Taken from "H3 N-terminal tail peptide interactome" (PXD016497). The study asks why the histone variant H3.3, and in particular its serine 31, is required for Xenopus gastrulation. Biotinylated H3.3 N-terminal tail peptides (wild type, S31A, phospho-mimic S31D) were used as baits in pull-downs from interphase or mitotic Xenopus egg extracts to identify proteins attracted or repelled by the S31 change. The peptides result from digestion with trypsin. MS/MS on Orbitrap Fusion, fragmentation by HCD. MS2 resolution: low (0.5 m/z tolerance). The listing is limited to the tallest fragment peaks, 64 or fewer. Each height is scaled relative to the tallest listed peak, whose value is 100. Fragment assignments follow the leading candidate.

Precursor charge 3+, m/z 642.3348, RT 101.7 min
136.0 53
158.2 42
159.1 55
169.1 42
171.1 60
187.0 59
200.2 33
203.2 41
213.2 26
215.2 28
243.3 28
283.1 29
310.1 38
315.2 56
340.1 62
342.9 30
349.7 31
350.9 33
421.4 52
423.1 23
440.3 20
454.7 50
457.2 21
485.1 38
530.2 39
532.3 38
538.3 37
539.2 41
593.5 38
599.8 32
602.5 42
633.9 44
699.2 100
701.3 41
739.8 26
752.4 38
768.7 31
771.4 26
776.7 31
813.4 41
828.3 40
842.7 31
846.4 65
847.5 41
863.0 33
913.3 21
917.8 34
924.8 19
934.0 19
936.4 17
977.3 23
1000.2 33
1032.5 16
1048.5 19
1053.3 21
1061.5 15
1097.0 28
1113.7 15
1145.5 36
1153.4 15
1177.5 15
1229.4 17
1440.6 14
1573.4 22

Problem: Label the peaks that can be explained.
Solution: 315.2 [y3 +PAK], 158.2 [y3++], 602.5 [y5 +TW], 699.2 [y6 +P], 846.4 [y7 +F], 977.3 [y8 +M], 1048.5 [y9 +A], 1145.5 [y10 +P], 538.3 [b5], 200.2 [y2-H2O], 213.2 [b2-H2O], 310.1 [b3-H2O], 423.1 [b4-H2O], 1061.5 [b10-H2O], 203.2 [a2], 159.1 [imm. W], 847.5 [y7 iso1]

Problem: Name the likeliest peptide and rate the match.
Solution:
1. ETPLPIEPAMFPTWPAK (0.99)

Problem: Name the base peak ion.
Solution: m/z 699.2 is due to y6, that is, the last 6 residues (PTWPAK), charge 1+.